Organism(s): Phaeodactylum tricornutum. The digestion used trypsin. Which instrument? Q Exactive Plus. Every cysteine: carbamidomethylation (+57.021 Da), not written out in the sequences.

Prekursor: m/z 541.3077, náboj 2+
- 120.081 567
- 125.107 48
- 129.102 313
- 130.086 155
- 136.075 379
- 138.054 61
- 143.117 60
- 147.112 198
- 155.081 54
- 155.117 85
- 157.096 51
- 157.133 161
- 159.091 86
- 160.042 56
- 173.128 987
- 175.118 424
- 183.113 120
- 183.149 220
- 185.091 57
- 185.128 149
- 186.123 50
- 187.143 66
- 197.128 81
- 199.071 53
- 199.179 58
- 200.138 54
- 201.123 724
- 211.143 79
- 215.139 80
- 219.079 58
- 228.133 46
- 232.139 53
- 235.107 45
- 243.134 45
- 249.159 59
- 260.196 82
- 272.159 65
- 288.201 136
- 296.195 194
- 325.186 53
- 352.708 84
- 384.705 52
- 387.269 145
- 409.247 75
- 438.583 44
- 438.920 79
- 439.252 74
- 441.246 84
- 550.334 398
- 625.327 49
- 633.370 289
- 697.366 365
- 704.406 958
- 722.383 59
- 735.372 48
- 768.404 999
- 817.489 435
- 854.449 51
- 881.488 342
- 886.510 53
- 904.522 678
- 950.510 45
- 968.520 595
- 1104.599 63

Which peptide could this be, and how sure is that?
ISIAM(ox)YVIR - 99%

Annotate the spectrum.
175.118 y1 | 288.201 y2 | 387.269 y3 | 550.334 y4 | 697.366 y5 | 768.404 y6 | 384.705 y6 2+ | 881.488 y7 | 441.246 y7 2+ | 968.520 y8 | 201.123 b2 | 633.370 y5-CH4SO | 704.406 y6-CH4SO | 352.708 y6-CH4SO 2+ | 817.489 y7-CH4SO | 409.247 y7-CH4SO 2+ | 904.522 y8-CH4SO | 950.510 y8-H2O | 183.113 b2-H2O | 296.195 b3-H2O | 173.128 a2 | 157.133 IA-CO internal | 185.128 IA internal | 219.079 AM(ox) internal | 272.159 SIA internal | 136.075 imm. Y

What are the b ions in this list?
b2.

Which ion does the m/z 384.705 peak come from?
m/z 384.705 = y6 2+; the last 6 residues (AMYVIR), charge 2+.

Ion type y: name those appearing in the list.
y1, y2, y3, y4, y5, y6, y7 and y8.

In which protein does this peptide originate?
Iron starvation induced protein (ISIP2A, B7FYL2), residues 262 to 270.